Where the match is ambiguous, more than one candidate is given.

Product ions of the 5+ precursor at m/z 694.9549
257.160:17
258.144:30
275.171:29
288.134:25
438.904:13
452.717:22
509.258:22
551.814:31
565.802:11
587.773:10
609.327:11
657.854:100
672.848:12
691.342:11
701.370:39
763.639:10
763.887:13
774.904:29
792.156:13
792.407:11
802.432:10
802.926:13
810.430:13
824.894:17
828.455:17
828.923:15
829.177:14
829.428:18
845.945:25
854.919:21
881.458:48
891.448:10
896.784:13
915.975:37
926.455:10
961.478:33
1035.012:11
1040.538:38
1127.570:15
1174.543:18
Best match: ASFLYSLPHRHPVNAAC[+57.0215]FSPDGARLLTTDQK picked at isotope +1
Probability: 90%
Formula: C154H237N45O45S | Calculated mass: 3468.7361 Da | Species: Homo sapiens | Observed mass: 3469.738 Da (M+1 peak) | Order taken from the database: A1-L7, P8-N14, G22-D29, Q30-K31
Identified fragments: 275.171: y2 +QK | 551.814: y10^2 | 609.327: y11^2 +D | 657.854: y12^2 +P | 438.904: y12^3 | 701.370: y13^2 +S | 774.904: y14^2 +F | 854.919: y15^2 +C[+57.0215] | 896.784: y24^3 | 810.430: b14^2 | 845.945: b15^2 +A | 881.458: b16^2 +A | 961.478: b17^2 +C[+57.0215] | 1035.012: b18^2 +F | 257.160: y2-H2O | 258.144: y2-NH3 | 288.134: b3-H2O | 691.342: parent-NH3^5

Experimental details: This one is from Homo sapiens. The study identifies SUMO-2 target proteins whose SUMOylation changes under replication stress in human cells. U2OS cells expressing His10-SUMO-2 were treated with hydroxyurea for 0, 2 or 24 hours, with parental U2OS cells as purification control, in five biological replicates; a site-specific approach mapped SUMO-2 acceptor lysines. Sample details: strain: U2OS; treatment: untreated; time: 0 h; extract: His10-SUMO-2 conjugate purification (denaturing). Cleaved with trypsin. Which fragmentation method? HCD.